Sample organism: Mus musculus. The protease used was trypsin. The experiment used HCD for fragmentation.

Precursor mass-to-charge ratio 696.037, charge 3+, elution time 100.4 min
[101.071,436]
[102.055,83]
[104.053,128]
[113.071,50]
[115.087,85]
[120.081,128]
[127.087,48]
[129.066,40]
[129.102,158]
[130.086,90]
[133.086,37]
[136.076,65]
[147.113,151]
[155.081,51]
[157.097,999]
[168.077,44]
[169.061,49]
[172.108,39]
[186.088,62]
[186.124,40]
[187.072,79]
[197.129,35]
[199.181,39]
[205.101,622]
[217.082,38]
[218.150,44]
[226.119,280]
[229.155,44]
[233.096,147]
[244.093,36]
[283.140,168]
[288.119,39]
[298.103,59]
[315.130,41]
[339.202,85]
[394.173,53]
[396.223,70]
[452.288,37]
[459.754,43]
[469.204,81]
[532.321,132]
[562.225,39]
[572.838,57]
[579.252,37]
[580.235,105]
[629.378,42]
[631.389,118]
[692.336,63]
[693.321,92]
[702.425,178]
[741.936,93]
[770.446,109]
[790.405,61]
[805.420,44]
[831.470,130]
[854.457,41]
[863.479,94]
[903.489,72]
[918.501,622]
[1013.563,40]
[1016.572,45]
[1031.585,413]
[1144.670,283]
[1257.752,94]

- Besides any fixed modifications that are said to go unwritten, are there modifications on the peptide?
  None to report.

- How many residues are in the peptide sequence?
  It contains 20 residues.

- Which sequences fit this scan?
  * TMQGEGPQLLLSEAVSRAAK (confidence 99%)

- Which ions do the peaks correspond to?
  {"immonium Q": 101.07, "immonium E": 102.06, "immonium M": 104.05, "int(GP-28)": 127.09, "y1-18": 129.10, "y1-17": 130.09, "y1": 147.11, "int(GP)": 155.08, "int(GE-18)": 169.06, "int(QG)": 186.09, "int(GE)": 187.07, "a2": 205.10, "int(SE)": 217.08, "y2": 218.15, "int(PQ)": 226.12, "b2": 233.10, "int(GEG)": 244.09, "int(GPQ)": 283.14, "int(SEA)": 288.12, "int(QGE)": 315.13, "int(PQL)": 339.20, "int(GPQL)": 396.22, "int(PQLL)": 452.29, "y9^2": 459.75, "y5": 532.32, "y11^2": 572.84, "y12^2": 629.38, "y6": 631.39, "y7": 702.43, "y14^2": 741.94, "y15^2": 770.45, "y8": 831.47, "y17^2": 863.48, "y9": 918.50, "y10": 1031.59, "y11": 1144.67, "y12": 1257.75}